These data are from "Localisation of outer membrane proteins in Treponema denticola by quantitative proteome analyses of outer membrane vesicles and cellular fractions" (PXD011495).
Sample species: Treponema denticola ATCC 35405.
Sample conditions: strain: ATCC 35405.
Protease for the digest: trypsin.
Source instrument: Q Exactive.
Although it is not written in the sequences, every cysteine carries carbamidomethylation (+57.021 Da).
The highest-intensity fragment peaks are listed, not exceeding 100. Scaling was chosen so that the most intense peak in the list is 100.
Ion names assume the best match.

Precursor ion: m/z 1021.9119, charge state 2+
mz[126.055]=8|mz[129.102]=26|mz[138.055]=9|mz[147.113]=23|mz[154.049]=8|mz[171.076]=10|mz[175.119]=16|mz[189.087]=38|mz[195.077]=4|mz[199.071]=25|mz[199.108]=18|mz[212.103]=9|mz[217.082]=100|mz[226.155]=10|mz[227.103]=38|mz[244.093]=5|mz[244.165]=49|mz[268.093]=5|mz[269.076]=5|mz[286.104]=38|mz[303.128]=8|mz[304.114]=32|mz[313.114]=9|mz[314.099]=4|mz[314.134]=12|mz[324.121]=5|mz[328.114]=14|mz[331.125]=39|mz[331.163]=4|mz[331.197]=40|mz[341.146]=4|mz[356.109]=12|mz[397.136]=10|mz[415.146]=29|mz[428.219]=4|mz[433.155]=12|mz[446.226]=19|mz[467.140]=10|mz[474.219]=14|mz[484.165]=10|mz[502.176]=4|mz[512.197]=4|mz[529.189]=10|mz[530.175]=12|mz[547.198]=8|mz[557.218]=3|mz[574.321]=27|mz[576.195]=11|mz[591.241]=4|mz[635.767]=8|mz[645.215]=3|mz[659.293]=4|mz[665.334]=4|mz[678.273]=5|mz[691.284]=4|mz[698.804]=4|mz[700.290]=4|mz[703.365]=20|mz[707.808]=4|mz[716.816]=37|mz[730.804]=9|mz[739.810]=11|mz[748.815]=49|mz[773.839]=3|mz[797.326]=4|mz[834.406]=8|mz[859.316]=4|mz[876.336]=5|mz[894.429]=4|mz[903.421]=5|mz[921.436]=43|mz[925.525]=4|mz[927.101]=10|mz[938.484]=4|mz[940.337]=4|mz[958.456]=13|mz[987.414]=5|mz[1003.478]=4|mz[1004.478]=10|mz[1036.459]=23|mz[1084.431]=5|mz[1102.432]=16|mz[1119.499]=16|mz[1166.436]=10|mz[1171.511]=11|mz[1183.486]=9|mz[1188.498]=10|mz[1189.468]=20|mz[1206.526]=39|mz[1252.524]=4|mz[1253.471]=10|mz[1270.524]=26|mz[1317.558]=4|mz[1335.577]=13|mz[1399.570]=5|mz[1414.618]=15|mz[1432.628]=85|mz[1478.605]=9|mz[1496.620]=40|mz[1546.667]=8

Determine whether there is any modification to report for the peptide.
Yes, the following: oxidation on M9.

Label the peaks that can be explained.
mz,ion
129.102,y1-H2O+
147.113,y1+
189.087,a2+
199.071,b2-H2O+
199.108,int(PE-CO)
212.103,int(NP)
217.082,b2+
226.155,y2-H2O+
227.103,int(PE)
244.093,int(EN)
244.165,y2+
286.104,b3-H2O+
304.114,b3+
313.114,int(SEN-H2O)
314.134,int(PES)
331.125,int(SEN)
331.163,int(KDS)
331.197,y3+
341.146,int(ENP)
415.146,b4-H2O+
428.219,y4-H2O+
433.155,b4+
446.226,y4+
529.189,b5-H2O+
530.175,b5-NH3+
547.198,b5+
574.321,y5+
576.195,int(PESM(ox)D)
635.767,y11++
691.284,y12-H2O++
700.290,y12++
703.365,y6+
716.816,y13-CH4SO++
739.810,y13-H2O++
748.815,y13++
797.326,y14-NH3++
834.406,y7+
903.421,y8-H2O+
921.436,y8+
940.337,b17-NH3++
1036.459,y9+
1119.499,y10-CH4SO+
1183.486,y10+
1206.526,y11-CH4SO+
1252.524,y11-H2O+
1270.524,y11+
1335.577,y12-CH4SO+
1399.570,y12+
1432.628,y13-CH4SO+
1478.605,y13-H2O+
1496.620,y13+
1546.667,y14-CH4SO+

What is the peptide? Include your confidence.
SESENPESM(ox)DSMEKDSPK
Match confidence: 99%

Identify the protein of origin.
Lipoprotein (TDE_2390, Q73JM7), residues 32 to 49.